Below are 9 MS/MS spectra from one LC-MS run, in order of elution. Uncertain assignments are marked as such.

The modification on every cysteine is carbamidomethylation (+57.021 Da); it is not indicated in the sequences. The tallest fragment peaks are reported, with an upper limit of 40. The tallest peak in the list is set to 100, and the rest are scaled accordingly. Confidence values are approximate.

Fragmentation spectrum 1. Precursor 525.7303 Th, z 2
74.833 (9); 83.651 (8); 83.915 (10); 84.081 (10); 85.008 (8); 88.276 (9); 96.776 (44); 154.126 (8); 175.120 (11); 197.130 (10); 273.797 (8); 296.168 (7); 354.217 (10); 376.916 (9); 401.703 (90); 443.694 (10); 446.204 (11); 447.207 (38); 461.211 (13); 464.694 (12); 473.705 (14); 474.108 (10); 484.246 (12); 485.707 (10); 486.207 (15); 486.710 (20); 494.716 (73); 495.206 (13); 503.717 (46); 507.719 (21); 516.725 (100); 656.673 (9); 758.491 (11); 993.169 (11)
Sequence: none found
Neutral mass: 1049.446 Da

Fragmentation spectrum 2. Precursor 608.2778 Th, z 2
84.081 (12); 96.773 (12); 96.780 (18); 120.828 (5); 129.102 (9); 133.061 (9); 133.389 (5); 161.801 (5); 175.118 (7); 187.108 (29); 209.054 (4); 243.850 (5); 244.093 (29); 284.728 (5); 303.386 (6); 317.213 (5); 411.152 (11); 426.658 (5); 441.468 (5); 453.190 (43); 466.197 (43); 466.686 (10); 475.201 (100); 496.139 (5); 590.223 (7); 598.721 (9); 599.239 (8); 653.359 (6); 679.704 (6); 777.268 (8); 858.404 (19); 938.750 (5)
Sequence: not identified
Neutral mass: 1214.541 Da

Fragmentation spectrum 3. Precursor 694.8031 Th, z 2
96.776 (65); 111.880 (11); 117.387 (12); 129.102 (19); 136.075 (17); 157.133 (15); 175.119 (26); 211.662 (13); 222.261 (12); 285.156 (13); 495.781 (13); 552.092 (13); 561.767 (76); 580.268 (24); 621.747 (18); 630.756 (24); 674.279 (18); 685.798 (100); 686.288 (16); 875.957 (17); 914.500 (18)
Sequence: no reliable match
Neutral mass: 1387.592 Da

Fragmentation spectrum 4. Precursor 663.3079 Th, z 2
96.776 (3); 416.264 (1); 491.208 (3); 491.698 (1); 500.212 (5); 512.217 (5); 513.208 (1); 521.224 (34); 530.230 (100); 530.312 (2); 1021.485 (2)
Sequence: unknown
Neutral mass: 1324.601 Da

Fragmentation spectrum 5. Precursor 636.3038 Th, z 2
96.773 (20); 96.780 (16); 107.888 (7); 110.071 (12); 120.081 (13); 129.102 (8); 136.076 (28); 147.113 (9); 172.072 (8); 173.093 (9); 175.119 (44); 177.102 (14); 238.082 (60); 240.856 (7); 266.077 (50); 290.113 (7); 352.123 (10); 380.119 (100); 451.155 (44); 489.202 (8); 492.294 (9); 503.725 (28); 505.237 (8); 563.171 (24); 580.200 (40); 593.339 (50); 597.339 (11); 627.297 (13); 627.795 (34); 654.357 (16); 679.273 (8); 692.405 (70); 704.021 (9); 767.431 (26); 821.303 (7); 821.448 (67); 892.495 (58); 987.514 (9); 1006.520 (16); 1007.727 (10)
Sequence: unassigned
Neutral mass: 1270.593 Da

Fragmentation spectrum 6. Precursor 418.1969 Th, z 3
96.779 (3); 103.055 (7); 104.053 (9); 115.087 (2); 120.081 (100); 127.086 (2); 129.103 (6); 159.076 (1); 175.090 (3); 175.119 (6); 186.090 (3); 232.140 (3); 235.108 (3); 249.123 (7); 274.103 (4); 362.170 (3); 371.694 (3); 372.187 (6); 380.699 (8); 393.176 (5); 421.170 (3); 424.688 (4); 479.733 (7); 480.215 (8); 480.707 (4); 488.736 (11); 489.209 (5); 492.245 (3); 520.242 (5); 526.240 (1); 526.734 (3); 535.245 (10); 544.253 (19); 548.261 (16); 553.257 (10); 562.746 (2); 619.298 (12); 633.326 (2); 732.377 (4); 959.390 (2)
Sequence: no reliable match
Neutral mass: 1251.569 Da
Some peaks fit a peptide that may have been co-isolated: ASDFVLAMGQGR (3+), giving b2 159.08, y1 175.12, y2 232.14, b3 274.10, b4 421.17, b5 520.24, y5 548.26, y6 619.30, b6 633.33, y7 732.38

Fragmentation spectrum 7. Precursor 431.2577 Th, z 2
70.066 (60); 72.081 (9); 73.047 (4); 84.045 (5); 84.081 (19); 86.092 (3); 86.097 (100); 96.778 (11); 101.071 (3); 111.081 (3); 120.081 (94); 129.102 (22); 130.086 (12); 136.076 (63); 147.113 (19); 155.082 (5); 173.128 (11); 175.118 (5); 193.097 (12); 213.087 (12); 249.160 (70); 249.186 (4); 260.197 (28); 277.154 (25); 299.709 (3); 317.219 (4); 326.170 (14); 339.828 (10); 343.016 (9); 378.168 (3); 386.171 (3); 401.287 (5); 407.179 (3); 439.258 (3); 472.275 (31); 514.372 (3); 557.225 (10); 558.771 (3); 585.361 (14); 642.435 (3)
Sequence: LYLPDIK
Estimated probability: 50%
Neutral mass: 860.501 Da
Peaks accounted for:
ion	m/z
immonium L/I	86.10
a2	249.16
immonium Y	136.08
immonium P	70.07
y4	472.28
y2	260.20
b2	277.15
y1-H2O	129.10
immonium K-NH3	84.08
y1	147.11
int(LPD)	326.17
y5	585.36
int(PD)	213.09
y1-NH3	130.09
int(LPDI)	439.26

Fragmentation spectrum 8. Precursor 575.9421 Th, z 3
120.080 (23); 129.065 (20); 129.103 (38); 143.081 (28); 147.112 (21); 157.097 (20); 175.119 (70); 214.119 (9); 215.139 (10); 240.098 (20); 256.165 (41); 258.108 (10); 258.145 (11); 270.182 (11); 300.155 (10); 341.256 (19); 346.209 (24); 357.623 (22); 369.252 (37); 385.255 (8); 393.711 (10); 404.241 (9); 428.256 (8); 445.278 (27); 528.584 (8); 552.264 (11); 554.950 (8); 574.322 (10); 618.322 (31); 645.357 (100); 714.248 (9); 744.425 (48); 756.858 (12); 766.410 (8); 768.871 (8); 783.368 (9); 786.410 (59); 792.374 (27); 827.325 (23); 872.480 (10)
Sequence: unidentified
Neutral mass: 1724.804 Da
Some peaks fit a peptide that may have been co-isolated: VGVIVGAEQQVAEVAQK (3+), giving y1 147.11, b2 157.10, b3 256.17, y3 346.21, b4 369.25, y4 445.28, y5 574.32, y6 645.36, y7 744.43, y8 872.48

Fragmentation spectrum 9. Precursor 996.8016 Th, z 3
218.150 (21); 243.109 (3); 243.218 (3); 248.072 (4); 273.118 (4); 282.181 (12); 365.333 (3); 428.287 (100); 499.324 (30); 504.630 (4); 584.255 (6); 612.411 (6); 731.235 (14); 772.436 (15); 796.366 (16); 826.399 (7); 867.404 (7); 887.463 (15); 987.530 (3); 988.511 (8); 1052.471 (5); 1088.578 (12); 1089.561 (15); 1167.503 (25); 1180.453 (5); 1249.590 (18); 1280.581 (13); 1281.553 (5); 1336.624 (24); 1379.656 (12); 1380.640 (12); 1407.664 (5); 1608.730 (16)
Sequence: none found
Neutral mass: 2987.383 Da

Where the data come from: Species listed for the study: Escherichia coli and Bacillus subtilis subsp. subtilis 6051-HGW. Cell pellets lysed in SDS/DTT buffer at 95 °C, FASP tryptic digestion; 400-800 ng peptides on C18 precolumn and 50 cm PepMap C18 column, 140 min gradient, Q Exactive Plus, MS1 resolution 70,000, data-dependent MS/MS. Sample conditions: strain: K12; material: cells; medium: M9 minimal medium with glucose; treatment: glucose-2-13C labeling; dose: 0% 13C2 glucose (natural abundance). Proteolysis was carried out with trypsin. MS/MS on Q Exactive Plus, fragmentation by HCD.